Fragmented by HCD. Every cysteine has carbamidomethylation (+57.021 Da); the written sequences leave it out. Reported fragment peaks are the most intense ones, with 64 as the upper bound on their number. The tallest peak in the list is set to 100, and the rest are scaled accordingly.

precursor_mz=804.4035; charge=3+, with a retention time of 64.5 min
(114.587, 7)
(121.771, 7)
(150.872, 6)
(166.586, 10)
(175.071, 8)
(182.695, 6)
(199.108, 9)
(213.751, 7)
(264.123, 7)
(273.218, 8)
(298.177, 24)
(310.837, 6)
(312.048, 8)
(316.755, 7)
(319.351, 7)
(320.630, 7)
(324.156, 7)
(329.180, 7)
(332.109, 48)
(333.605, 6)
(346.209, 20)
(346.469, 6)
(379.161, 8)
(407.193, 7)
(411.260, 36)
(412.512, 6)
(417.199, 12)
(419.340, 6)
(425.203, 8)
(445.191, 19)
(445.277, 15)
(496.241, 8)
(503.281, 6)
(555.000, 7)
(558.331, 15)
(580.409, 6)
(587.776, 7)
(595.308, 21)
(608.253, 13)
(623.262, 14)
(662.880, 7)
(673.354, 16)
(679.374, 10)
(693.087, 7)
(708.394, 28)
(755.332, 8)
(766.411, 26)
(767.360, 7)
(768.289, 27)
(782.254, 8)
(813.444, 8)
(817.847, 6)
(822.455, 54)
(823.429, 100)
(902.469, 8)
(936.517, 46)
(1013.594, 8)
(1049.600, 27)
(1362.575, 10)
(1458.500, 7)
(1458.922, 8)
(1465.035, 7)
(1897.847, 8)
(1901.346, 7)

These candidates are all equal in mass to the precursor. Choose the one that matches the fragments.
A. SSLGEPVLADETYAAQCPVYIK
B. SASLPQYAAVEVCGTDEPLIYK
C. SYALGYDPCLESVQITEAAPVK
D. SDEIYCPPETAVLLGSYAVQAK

Candidate D: SDEIYCPPETAVLLGSYAVQAK.

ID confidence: confident, 99%
Peak assignments:
ion	m/z
a2	175.071
int(PPE)	324.156
y3-NH3	329.180
b3	332.109
y3	346.209
int(GSYA)	379.161
a4	417.199
int(PPET)	425.203
b4	445.191
y4	445.277
int(PPETA)	496.241
int(PPETAV)	595.308
b5	608.253
y6	679.374
y7	766.411
b6	768.289
y16-H2O^2	813.444
y16^2	822.455
y8	823.429
y17^2	902.469
y9	936.517
y10	1049.600
b12	1362.575